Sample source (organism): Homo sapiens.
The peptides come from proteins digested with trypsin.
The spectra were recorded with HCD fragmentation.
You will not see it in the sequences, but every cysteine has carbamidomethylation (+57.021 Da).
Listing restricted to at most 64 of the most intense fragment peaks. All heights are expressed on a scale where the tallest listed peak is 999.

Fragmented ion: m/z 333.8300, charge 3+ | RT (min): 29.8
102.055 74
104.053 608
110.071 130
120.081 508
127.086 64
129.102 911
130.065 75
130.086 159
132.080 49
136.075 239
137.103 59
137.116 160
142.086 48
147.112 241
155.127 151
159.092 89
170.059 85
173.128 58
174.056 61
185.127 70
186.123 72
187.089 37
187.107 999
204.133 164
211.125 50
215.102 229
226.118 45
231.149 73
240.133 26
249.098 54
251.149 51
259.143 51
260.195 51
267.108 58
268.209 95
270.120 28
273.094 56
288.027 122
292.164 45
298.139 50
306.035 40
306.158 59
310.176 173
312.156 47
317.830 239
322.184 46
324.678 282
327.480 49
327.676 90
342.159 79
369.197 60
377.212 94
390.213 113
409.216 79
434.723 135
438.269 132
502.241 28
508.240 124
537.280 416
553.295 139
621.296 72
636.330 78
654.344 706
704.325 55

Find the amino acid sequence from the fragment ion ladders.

A precursor at m/z 333.8300 with charge 3+ means a neutral mass of 998.468 Da.

y ladder, read from the C-terminal end, beginning with water plus a proton (19.018):
y1 147.112: +128.094 = K
y2 310.176: +163.064 = Y
y3 438.269: +128.093 = K
y4 553.295: +115.026 = D
y5 654.344: +101.049 = T
The last y ion falls 345.13 short of MH+, which corresponds to a stretch that the mass alone does not identify

The steps fix [345.13]TDKYK, where a mass stands for residues that they leave open.

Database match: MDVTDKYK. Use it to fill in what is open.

MDV weighs 345.136, for the gap of 345.13.
Total: 998.474 Da calculated, 998.468 Da from the precursor.

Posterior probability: 99%
Peak identities: 104.05 is imm M, 129.10 is y1-H2O, 130.09 is y1-NH3, 136.08 is imm Y, 147.11 is y1, 211.13 is y3-NH3++, 292.16 is y2-H2O, 310.18 is y2, 327.68 is y5++, 377.21 is y6++, 434.72 is y7++, 438.27 is y3, 508.24 is TDKY internal, 553.30 is y4, 636.33 is y5-H2O, 654.34 is y5